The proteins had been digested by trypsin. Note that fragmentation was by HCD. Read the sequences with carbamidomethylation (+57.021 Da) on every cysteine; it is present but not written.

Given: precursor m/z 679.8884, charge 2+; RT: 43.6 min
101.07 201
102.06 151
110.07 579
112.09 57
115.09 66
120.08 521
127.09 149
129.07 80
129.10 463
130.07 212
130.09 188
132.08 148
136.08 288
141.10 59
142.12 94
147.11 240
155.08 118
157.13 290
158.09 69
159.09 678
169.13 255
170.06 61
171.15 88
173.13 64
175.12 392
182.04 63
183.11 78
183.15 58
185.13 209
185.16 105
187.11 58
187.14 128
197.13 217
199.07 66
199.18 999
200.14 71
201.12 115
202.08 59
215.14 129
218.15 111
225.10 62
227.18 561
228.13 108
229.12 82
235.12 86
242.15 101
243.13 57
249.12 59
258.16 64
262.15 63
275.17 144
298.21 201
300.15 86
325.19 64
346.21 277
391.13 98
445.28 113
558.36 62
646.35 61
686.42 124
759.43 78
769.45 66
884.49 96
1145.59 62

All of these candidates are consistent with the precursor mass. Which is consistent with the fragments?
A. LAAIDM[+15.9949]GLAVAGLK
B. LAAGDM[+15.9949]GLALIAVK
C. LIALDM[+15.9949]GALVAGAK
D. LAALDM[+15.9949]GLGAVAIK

Best fit: C
In terms of matched b and y ions, the counts are 3 for A, 2 for B, 9 for C and 3 for D.

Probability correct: 99%
Peaks accounted for:
y1: 147.11
y2: 218.15
y3: 275.17
y4: 346.21
y5: 445.28
y6: 558.36
y8: 686.42
b2: 227.18
b3: 298.21
y1-H2O: 129.10
y1-NH3: 130.09
y2-H2O: 200.14
y2-NH3: 201.12
y10-CH4SO: 884.49
a2: 199.18
int. VAG: 228.13
int. GAL: 242.15
int. ALD: 300.15
int. DM[+15.9949]GA: 391.13